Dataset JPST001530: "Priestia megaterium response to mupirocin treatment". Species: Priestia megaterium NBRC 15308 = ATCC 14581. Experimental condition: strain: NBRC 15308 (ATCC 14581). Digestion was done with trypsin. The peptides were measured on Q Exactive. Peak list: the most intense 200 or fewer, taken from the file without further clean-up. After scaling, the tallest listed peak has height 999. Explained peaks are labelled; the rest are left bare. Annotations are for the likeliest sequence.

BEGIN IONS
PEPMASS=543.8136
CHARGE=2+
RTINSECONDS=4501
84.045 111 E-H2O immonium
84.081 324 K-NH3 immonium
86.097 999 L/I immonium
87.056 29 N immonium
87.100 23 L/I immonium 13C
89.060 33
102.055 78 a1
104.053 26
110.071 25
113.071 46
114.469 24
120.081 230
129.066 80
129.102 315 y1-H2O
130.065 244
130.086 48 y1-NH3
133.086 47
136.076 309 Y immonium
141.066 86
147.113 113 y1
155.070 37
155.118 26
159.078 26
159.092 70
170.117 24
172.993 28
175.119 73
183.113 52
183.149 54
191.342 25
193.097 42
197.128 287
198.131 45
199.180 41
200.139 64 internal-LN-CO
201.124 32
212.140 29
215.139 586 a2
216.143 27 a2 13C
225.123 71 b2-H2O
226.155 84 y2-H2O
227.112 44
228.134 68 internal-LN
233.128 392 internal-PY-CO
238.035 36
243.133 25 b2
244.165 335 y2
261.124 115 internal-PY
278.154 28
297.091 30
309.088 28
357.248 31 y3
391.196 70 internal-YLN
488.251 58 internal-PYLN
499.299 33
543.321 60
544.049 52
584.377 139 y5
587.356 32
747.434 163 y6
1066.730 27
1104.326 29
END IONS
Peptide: ELPYLNLPK, 99%
PTMs: none
Formula: C52H83N11O14
Calculated mass: 1085.6121 Da
Explained intensity: 68%
Bond coverage: 6 of 8
Neutral mass: 1085.613 Da
Order not fixed by the main ion series: E1-L2, L5-N6